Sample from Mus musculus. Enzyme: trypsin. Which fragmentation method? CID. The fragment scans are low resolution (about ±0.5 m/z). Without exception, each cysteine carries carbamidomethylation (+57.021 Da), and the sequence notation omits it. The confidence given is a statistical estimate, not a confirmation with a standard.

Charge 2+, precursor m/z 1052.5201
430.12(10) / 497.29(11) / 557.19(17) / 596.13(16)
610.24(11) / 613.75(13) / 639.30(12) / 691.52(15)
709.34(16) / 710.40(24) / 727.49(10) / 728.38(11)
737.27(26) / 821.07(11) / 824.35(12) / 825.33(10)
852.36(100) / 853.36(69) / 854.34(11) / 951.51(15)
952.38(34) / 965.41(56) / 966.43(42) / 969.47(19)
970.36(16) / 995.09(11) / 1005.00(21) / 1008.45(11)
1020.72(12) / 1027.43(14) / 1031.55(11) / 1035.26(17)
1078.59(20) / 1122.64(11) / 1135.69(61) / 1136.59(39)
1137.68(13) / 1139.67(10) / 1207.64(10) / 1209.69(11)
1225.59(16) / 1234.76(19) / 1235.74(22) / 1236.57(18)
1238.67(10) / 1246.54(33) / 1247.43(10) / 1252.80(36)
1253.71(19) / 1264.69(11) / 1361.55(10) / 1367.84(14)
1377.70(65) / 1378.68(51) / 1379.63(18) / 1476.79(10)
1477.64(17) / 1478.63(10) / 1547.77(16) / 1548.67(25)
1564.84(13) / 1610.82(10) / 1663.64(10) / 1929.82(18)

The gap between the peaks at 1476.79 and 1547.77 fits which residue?
The residue mass of alanine (A) is 71.04, which matches the gap of 70.98.

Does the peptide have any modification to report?
Yes. Modification(s): oxidation on M16.

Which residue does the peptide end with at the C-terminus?
R, arginine.

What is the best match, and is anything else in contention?
LSLQDAVNQGLIDQDM(+15.99)ATR
Match confidence: 0.99

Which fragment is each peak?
{"y6": 737.27, "y7": 852.36, "y8": 965.41, "y9": 1078.59, "y10": 1135.69, "y12": 1377.70, "y13": 1476.79, "y14": 1547.77, "y17 2+": 952.38, "b5": 557.19, "b7": 727.49, "b9": 969.47, "b11": 1139.67, "b12": 1252.80, "b13": 1367.84, "b15": 1610.82, "b18": 1929.82, "y11-NH3": 1246.54, "b6-H2O": 610.24, "b7-H2O": 709.34, "b7-NH3": 710.40, "b8-NH3": 824.35, "b9-H2O": 951.51, "b10-H2O": 1008.45, "b11-NH3": 1122.64, "b12-H2O": 1234.76, "b12-NH3": 1235.74, "b14-H2O": 1477.64, "y7 isotope": 853.36, "y8 isotope": 966.43, "y10 isotope": 1136.59, "b12-NH3 isotope": 1236.57, "y11-NH3 isotope": 1247.43, "b12 isotope": 1253.71, "y12 isotope": 1378.68, "b14-H2O isotope": 1478.63}

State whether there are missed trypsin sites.
None.

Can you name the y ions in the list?
y6, y7, y8, y9, y10, y12, y13, y14 and y17.

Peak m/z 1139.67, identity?
The signal at m/z 1139.67 is annotated b11: the first 11 residues (LSLQDAVNQGL), charge 1+.